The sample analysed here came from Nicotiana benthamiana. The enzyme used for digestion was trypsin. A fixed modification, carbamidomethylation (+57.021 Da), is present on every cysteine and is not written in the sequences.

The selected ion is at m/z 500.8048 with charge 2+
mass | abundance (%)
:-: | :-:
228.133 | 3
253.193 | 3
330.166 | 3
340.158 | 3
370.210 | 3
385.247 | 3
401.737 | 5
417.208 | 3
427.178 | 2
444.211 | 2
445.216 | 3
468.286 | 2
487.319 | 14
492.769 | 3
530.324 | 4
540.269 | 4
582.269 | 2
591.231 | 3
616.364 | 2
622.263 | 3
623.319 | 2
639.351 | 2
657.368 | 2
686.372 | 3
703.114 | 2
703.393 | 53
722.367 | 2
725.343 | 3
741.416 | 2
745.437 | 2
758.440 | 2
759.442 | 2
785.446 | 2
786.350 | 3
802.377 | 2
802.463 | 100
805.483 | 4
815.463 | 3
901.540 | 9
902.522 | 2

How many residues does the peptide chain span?
It contains 9 residues.

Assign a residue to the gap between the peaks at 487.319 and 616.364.
The difference is 129.045, which corresponds to glutamate (E), residue mass 129.043.

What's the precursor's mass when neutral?
999.595 Da, the result of (m/z minus 1.00728) times 2.

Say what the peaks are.
228.133 = int IN; 330.166 = int SEI; 385.247 = b(4); 401.737 = y(7)^2+; 444.211 = int SEIN; 487.319 = y(4); 616.364 = y(5); 686.372 = y(6)-NH3; 703.393 = y(6); 741.416 = b(7); 785.446 = y(7)-NH3; 802.463 = y(7); 901.540 = y(8)

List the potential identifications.
VVVSEINLK [0.99]

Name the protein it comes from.
50S ribosomal protein L24, chloroplastic (LOC104220745, A0A1U7W5T3, Nicotiana sylvestris), residues 99 to 107 (not unique: other genes encoding it, 2).

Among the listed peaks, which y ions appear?
y4, y5, y6, y7 and y8.